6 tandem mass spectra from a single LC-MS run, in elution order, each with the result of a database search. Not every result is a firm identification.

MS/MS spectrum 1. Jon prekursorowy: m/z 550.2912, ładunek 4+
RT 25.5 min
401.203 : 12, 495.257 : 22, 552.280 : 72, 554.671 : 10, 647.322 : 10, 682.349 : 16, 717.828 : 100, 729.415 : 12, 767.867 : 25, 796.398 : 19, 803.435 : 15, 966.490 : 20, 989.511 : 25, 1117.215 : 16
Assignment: AHTISHATLGLTQANSVDHPK
Confidence in the match: tentative, 60%
Not ruled out: something else - tentative, 40%
Peak assignments: 401.203 = b8-H2O++, 495.257 = b10++, 647.322 = b6+, 682.349 = y6+, 796.398 = y7+, 989.511 = b10+

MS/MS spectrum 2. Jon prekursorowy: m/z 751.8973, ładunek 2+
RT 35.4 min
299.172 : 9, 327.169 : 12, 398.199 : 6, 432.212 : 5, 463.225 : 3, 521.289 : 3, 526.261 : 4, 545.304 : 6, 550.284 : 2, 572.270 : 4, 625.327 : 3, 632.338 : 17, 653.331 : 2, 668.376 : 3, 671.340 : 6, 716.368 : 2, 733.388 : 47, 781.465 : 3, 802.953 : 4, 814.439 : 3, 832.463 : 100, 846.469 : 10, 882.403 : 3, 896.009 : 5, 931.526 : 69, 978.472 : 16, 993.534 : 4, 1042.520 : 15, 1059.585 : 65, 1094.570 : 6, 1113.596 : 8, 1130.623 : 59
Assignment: AS[Formyl]SVAQVVTSLQER
Confidence in the match: speculative, 30%
Not ruled out: ASS[Formyl]VAQVVTSLQER - speculative, 30%; [Formyl]-ASSVAQVVTSLQER - speculative, 25%
Too few site-determining ions to place the modification firmly.
Peak assignments under the best match: 299.172 = internal-VAQ, 521.289 = y9-H2O++, 545.304 = y4+, 572.270 = b6+, 632.338 = y5+, 653.331 = b7-H2O+, 671.340 = b7+, 733.388 = y6+, 814.439 = y7-H2O+, 832.463 = y7+, 931.526 = y8+, 1059.585 = y9+, 1113.596 = y10-NH3+, 1130.623 = y10+

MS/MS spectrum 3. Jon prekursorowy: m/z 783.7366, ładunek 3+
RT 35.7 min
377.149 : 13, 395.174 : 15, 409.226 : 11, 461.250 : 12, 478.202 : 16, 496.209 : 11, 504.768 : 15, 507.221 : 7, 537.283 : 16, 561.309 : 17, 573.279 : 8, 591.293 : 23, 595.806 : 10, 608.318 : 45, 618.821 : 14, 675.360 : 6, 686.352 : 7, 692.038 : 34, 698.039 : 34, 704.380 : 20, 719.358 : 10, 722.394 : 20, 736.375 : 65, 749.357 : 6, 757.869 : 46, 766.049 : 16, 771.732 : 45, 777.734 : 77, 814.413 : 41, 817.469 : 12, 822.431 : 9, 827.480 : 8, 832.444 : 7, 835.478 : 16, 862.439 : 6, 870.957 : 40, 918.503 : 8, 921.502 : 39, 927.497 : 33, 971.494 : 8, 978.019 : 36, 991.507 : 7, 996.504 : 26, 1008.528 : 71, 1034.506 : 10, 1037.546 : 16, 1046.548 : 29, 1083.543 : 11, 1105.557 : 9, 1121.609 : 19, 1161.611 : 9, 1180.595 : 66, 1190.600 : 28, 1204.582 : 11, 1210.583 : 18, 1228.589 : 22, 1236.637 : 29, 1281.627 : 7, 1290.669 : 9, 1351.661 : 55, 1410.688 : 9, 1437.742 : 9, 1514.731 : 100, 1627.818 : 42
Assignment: EQHTLIIYDDLSK[Carbamidomethyl]QAQAYR
Confidence in the match: good, 90%
Mass error: +5.1 ppm | Order not shown by the fragments: E1-Q2, A17-R19
Peak assignments: 395.174 = b3+, 409.226 = y3+, 461.250 = y7++, 478.202 = b4-H2O+, 496.209 = b4+, 504.768 = y8++, 537.283 = y4+, 561.309 = y9++, 591.293 = b5-H2O+, 608.318 = y5+, 618.821 = y10++, 698.039 = y17+++, 704.380 = b6-H2O+, 719.358 = y6-NH3+, 722.394 = b6+, 736.375 = y6+, 749.357 = y12-NH3++, 757.869 = y12++, 777.734 = prec-H2O+++, 814.413 = y13++, 817.469 = b7-H2O+, 835.478 = b7+, 862.439 = b14-H2O++, 870.957 = y14++, 918.503 = y15-H2O++, 921.502 = y7+, 927.497 = y15++, 978.019 = y16++, 991.507 = y8-NH3+, 1008.528 = y8+, 1037.546 = y17-H2O++, 1046.548 = y17++, 1121.609 = y9+, 1210.583 = b10-H2O+, 1228.589 = b10+, 1236.637 = y10+, 1351.661 = y11+, 1410.688 = b12-H2O+, 1514.731 = y12+, 1627.818 = y13+

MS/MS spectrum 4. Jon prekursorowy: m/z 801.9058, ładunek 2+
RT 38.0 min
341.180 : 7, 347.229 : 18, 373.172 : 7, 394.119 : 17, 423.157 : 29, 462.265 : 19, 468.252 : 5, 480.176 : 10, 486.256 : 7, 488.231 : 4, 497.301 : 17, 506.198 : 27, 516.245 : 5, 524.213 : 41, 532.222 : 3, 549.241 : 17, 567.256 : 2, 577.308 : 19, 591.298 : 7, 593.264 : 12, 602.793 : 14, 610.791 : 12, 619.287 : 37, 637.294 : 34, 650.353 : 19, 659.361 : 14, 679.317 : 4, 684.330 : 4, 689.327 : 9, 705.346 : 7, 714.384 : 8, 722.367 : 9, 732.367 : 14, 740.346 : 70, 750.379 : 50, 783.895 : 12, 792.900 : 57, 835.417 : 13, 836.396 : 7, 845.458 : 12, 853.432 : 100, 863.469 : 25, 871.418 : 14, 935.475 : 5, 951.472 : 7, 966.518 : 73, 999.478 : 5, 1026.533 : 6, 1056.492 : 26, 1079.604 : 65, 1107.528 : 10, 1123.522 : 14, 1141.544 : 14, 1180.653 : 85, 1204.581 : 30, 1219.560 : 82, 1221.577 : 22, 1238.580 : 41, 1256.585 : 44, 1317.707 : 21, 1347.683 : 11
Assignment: [Formyl]-EQHTLIIYDDLSK
Confidence in the match: fair, 80%
Not ruled out: something else - speculative, 20%
Peak assignments: 347.229 = y3+, 423.157 = b3+, 506.198 = b4-H2O+, 524.213 = b4+, 619.287 = b5-H2O+, 637.294 = b5+, 650.353 = y11-H2O++, 659.361 = y11++, 714.384 = y12-H2O++, 732.367 = b6-H2O+, 740.346 = y6+, 750.379 = b6+, 792.900 = prec-H2O++, 835.417 = y7-H2O+, 836.396 = y7-NH3+, 845.458 = b7-H2O+, 853.432 = y7+, 863.469 = b7+, 966.518 = y8+, 1026.533 = b8+, 1079.604 = y9+, 1141.544 = b9+, 1180.653 = y10+, 1238.580 = b10-H2O+, 1256.585 = b10+, 1317.707 = y11+

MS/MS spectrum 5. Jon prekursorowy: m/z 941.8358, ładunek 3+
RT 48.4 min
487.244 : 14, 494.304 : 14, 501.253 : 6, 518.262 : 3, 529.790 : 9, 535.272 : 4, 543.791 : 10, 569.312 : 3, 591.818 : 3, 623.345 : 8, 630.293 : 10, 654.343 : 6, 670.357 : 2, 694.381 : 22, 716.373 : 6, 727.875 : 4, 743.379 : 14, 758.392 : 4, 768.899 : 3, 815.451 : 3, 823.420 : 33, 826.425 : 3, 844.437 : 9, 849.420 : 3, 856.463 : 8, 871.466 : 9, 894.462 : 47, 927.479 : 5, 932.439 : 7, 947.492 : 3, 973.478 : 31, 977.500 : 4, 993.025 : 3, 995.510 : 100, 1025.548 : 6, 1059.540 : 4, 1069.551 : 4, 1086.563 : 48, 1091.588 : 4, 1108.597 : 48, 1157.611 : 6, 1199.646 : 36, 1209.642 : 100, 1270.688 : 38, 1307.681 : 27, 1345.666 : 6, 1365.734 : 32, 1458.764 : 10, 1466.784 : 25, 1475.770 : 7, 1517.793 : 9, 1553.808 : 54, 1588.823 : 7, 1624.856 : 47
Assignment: TNKPQFQEIIASTK[Formyl]TLTAEAESFLK
Confidence in the match: good, 90%
Mass error: +5.4 ppm | Order not shown by the fragments: T1-Q5, S22-K25
Peak assignments: 487.244 = b8++, 494.304 = y4+, 501.253 = internal-PQFQ, 518.262 = internal-FQEI, 535.272 = b9-NH3++, 543.791 = b9++, 569.312 = b5+, 591.818 = b10-NH3++, 623.345 = y5+, 630.293 = internal-PQFQE, 670.357 = b12-H2O++, 694.381 = y6+, 716.373 = b6+, 743.379 = internal-PQFQEI, 768.899 = y14-NH3++, 823.420 = y7+, 826.425 = b7-H2O+, 844.437 = b7+, 894.462 = y8+, 973.478 = b8+, 977.500 = y9-H2O+, 995.510 = y9+, 1086.563 = b9+, 1108.597 = y10+, 1199.646 = b10+, 1209.642 = y11+, 1270.688 = b11+, 1365.734 = y12+, 1458.764 = b13+, 1466.784 = y13+, 1553.808 = y14+, 1624.856 = y15+

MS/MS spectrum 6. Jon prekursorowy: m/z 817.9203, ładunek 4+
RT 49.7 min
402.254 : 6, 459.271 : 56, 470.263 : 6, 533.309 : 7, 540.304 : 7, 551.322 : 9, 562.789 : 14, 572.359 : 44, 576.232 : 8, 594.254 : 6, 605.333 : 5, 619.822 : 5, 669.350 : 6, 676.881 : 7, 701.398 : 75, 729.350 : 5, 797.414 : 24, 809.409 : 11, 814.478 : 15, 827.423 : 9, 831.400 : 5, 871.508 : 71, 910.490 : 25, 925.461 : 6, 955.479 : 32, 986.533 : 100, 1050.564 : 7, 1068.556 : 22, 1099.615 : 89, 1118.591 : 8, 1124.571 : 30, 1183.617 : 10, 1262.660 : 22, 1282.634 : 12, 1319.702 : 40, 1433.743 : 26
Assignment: SAPLTVEEQIMTIYTGTNGYLDGLEIGQVR
Confidence in the match: good, 90%
Mass error: +5.7 ppm | Specificity: one end was not made by the enzyme | Order not shown by the fragments: S1-T5, V6-E8, M11-T17, G19-Y20, Q28-R30
Peak assignments: 402.254 = y3+, 459.271 = y4+, 470.263 = b5+, 540.304 = internal-PLTVE, 551.322 = b6-H2O+, 572.359 = y5+, 669.350 = internal-PLTVEE, 701.398 = y6+, 809.409 = b8-H2O+, 814.478 = y7+, 827.423 = b8+, 871.508 = y8+, 955.479 = b9+, 986.533 = y9+, 1050.564 = b10-H2O+, 1068.556 = b10+, 1099.615 = y10+, 1282.634 = b12-H2O+, 1319.702 = y12+, 1433.743 = y13+

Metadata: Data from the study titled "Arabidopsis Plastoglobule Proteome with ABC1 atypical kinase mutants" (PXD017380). The origin of the sample is Arabidopsis thaliana. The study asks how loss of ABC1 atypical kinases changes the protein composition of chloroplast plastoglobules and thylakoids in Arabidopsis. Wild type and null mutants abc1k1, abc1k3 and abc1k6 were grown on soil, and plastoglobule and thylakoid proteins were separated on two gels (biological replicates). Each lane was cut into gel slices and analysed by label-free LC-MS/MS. The sample: strain: Col-0; time: 2.5 weeks growth; medium: soil, 16 hour photoperiod. The peptides result from digestion with trypsin. Instrument for these spectra: Q Exactive.